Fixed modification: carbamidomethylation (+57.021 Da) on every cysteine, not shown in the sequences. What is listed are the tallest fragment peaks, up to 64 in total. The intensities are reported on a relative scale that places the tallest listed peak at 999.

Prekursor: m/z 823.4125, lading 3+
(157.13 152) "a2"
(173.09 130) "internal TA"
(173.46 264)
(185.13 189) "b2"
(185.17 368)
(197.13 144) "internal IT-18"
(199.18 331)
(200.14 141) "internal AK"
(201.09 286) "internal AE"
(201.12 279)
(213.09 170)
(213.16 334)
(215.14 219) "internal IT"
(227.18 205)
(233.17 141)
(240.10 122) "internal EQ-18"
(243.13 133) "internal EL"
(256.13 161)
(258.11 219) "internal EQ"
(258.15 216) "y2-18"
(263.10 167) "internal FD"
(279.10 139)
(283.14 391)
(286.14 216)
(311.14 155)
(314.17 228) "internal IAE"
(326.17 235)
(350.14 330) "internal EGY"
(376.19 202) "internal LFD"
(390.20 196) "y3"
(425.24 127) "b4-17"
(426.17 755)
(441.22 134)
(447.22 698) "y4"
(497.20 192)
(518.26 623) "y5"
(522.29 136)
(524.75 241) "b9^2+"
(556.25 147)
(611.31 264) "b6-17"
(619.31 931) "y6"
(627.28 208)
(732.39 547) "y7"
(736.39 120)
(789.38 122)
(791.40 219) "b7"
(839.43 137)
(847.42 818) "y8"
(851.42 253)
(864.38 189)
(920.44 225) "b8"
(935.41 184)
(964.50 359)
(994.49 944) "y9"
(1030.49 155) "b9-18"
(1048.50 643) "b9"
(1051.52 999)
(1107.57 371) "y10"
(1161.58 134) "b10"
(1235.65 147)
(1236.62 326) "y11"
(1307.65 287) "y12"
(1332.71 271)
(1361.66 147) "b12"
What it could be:
1. IAKEEGYEQIAELFDITAGNEK | 99%
Formula: C109H170N26O39; Theoretical neutral mass: 2467.2118 Da; Protein match: Rubredoxin (rbr, D5RD91); Neutral mass: 2467.216 Da; Order taken from the database: I1-A2, K3-Y7, N20-K22
Probably mixed in: FYDAVPDIVADYMK [z=2] - b2 311.14, b3 426.17, y3 441.22, b4 497.20, y4 556.25, y5 627.28, y7 839.43, y9 1051.52

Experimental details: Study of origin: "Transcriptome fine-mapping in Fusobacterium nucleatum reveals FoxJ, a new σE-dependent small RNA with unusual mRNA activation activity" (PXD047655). This one is from Fusobacterium nucleatum subsp. nucleatum ATCC 23726. Experimental condition: strain: ATCC 23726; material: cells; genome: NZ_CP028109.1. The digestion used trypsin. For these measurements the instrument was Orbitrap Fusion and fragmentation was done by HCD.